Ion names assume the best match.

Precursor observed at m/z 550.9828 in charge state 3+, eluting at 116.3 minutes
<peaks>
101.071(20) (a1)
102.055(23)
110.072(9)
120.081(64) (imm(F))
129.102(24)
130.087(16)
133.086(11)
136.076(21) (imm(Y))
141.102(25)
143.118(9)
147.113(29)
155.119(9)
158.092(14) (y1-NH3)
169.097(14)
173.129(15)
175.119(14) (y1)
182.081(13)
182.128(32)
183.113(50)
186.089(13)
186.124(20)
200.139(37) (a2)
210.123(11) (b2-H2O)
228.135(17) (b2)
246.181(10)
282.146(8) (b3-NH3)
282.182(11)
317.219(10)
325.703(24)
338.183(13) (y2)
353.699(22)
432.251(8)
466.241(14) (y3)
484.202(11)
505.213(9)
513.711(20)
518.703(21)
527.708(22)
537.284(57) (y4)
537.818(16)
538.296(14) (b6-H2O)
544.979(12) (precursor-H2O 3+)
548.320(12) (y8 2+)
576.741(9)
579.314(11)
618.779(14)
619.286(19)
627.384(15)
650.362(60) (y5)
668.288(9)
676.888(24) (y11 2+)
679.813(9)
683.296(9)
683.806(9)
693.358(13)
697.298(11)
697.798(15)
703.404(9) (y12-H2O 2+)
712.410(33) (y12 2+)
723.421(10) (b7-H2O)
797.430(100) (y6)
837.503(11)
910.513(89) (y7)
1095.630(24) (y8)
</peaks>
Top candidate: QVAGSLK(cam)LFLAQYR (probable, 90%)
Chemical formula: C76H123N21O20
Precursor error: +0.8 ppm
Intensity explained: 51%
Cleavages seen: 10 of 13
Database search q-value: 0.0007
Source protein: ATP synthase subunit alpha, mitochondrial (ATP1, P07251)
Residues: 422-435
Taxon: Saccharomyces cerevisiae
Residues the ladder does not order: Q1-V2, G4-L6

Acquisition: The sample derives from Saccharomyces cerevisiae. Sample details: material: mitochondria. The protease used was trypsin. Instrument used: Orbitrap Exploris 480.